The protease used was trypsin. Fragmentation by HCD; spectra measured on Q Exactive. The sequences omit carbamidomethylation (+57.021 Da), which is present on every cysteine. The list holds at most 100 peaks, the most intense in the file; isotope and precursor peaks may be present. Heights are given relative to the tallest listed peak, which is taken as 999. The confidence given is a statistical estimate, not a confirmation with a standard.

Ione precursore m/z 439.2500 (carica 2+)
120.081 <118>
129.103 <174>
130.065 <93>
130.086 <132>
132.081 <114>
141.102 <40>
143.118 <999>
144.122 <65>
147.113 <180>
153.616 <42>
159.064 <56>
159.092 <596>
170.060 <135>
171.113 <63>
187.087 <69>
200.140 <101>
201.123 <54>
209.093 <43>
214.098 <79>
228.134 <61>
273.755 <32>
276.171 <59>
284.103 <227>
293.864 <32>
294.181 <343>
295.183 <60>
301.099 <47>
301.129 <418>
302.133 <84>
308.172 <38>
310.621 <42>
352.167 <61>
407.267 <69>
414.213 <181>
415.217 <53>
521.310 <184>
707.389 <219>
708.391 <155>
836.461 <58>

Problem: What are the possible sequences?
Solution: GLWNIFK
Assignment confidence: very strong, 99%

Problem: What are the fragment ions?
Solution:
imm(F)	120.081
y1-H2O	129.103
y1-NH3	130.086
a2	143.118
a2 iso1	144.122
y1	147.113
imm(W)	159.092
b2	171.113
int(NI-CO)	200.140
int(NI)	228.134
y2-H2O	276.171
y2	294.181
y2 iso1	295.183
int(WN)	301.129
int(WN) iso1	302.133
y3	407.267
int(LWN)	414.213
int(LWN) iso1	415.217
y4	521.310
y5	707.389
y5 iso1	708.391

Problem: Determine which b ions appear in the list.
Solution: b2.